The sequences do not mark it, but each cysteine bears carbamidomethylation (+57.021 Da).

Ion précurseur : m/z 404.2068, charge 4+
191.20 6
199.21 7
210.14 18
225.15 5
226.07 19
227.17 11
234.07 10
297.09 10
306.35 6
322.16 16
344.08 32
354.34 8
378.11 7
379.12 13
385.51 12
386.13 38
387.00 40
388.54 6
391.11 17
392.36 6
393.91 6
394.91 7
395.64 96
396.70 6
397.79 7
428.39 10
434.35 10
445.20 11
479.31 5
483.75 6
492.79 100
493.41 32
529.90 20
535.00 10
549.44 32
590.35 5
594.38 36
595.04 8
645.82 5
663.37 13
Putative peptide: SHAIFTIHLCQMR, probability 99%
Modified residues: only the fixed ones | Elemental formula: C70H112N22O18S2 | Theoretical neutral mass: 1612.7966 Da | Precursor mass error: +0.9 ppm | Matched intensity: 22%
Ion assignments:
  306.35 y(2)
  434.35 y(3)
  594.38 y(4)
  354.34 y(5)^2+
  479.31 y(7)^2+
  529.90 y(8)^2+
  225.15 b(2)
  386.13 b(7)^2+
  391.11 b(4)-H2O
  445.20 b(8)-H2O^2+

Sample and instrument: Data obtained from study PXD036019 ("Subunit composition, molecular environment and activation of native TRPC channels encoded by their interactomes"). Species listed for the study: Mus musculus and Rattus norvegicus. The study characterises the subunit composition and interactomes of native TRPC channel complexes in rodent brain by affinity purification of solubilised plasma membrane fractions with TRPC isoform-specific antibodies, followed by LC-MS/MS. Purifications from rat and mouse brain use different detergents, and purifications from TRPC knockout mouse brains serve as specificity controls. Sample conditions: material: brain plasma membrane-enriched fraction; extract: solubilised in ComplexioLyte CL-91. The proteins were cleaved with trypsin. Fragment m/z values are accurate only to about 0.5.